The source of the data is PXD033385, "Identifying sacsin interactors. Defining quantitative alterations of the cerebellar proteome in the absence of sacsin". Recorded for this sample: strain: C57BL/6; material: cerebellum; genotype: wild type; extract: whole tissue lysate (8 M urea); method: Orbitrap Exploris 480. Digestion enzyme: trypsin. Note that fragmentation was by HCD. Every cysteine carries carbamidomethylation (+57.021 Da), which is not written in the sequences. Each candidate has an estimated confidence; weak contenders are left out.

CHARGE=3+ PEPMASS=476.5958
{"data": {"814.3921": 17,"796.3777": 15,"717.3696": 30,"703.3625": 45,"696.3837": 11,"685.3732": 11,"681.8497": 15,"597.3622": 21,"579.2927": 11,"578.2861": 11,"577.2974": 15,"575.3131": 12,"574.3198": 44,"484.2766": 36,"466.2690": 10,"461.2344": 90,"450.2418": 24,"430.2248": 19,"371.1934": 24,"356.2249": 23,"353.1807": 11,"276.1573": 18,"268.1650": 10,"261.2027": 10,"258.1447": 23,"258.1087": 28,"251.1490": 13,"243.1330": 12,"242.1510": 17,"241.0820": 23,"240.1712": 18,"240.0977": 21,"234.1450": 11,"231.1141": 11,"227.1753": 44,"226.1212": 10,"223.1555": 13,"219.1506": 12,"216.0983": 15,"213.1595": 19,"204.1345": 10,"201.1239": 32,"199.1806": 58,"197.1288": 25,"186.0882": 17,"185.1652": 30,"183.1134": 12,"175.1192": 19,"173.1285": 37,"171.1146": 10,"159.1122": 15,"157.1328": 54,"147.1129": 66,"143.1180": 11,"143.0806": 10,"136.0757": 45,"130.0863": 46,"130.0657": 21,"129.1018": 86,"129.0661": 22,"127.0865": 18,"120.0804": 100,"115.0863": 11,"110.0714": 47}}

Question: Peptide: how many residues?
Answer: A total of 12 residues.

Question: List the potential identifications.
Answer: LLEQLQEIGQEK
Match confidence: 99%

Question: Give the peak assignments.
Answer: y4 461.23 | y1-H2O 129.10 | y1 147.11 | a2 199.18 | y1-NH3 130.09 | y6 703.36 | y5 574.32 | b2 227.18 | b4 484.28 | int. LEQ 371.19 | y2-H2O 258.14 | y2-NH3++ 130.07 | b5 597.36 | y2 276.16 | y7-NH3 814.39 | int. LEQ-H2O 353.18 | b4-H2O 466.27

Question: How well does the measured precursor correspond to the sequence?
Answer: m/z (calc) = 476.5962; error = -0.8 ppm.